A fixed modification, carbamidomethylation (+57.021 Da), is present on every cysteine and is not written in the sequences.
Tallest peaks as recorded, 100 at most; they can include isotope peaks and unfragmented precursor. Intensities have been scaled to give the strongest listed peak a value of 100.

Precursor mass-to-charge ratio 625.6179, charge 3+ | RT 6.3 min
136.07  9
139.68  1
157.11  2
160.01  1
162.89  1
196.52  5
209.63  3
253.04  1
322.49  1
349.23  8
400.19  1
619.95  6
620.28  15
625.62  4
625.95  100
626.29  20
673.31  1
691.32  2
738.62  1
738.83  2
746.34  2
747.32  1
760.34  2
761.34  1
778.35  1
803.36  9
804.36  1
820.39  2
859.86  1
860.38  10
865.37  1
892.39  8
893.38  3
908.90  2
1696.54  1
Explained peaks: 209.63 -> y3 2+, 820.39 -> y7, 859.86 -> y15 2+, 400.19 -> b3, 691.32 -> b6, 778.35 -> b7, 892.39 -> b8, 157.11 -> y1-H2O, 746.34 -> y6-NH3, 803.36 -> y7-NH3, 673.31 -> b6-H2O, 760.34 -> b7-H2O, 761.34 -> b7-NH3, 619.95 -> p-NH3 3+, 625.62 -> p 3+, 136.07 -> Y immonium, 804.36 -> y7-NH3 isotope
Peptide call: RNEFGSSNYGSEESRR - 90%
Error: +0.8 ppm; Intensity explained: 23%; Taxon: Sordaria macrospora; Observed mass: 1873.832 Da; Order not fixed by the main ion series: N2-E3, F4-S6, G10-E13, S14-R16

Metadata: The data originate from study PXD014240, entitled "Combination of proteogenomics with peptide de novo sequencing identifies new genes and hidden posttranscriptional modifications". Sample organism: Sordaria macrospora. Sample conditions: strain: R19027 (wild type); genotype: wild type; genome: PRJNA391581; material: mycelium; time: 7 days; medium: BMM liquid medium; method: trypsin digestion, pH 8. Protease for the digest: trypsin.